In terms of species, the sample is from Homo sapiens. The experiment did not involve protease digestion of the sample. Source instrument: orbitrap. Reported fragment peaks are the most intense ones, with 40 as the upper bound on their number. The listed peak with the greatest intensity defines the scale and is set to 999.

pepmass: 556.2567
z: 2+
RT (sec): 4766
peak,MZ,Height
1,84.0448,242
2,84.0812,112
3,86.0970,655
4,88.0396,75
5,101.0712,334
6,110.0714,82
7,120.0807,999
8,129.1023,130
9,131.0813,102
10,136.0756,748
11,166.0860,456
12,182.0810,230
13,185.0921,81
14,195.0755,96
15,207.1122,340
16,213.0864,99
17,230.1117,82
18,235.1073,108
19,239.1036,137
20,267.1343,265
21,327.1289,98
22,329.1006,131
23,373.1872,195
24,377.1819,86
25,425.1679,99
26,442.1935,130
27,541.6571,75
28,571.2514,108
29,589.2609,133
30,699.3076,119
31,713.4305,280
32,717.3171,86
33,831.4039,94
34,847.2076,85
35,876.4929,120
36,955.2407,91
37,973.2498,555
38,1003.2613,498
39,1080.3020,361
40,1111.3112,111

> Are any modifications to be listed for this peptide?
No, none.

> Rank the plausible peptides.
QTDPFQQTF
Conf.: 99%
Next best: none

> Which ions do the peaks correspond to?
166.0860 (y1 +F); 267.1343 (y2 +T); 230.1117 (b2 +QT); 442.1935 (b4 +DP); 589.2609 (b5 +F); 717.3171 (b6 +Q); 377.1819 (y3-H2O); 213.0864 (b2-NH3); 327.1289 (b3-H2O); 425.1679 (b4-NH3); 571.2514 (b5-H2O); 699.3076 (b6-H2O); 101.0712 (a1); 373.1872 (internal PFQ); 84.0448 (imm(Q-NH3)); 88.0396 (imm(D)); 120.0807 (imm(F))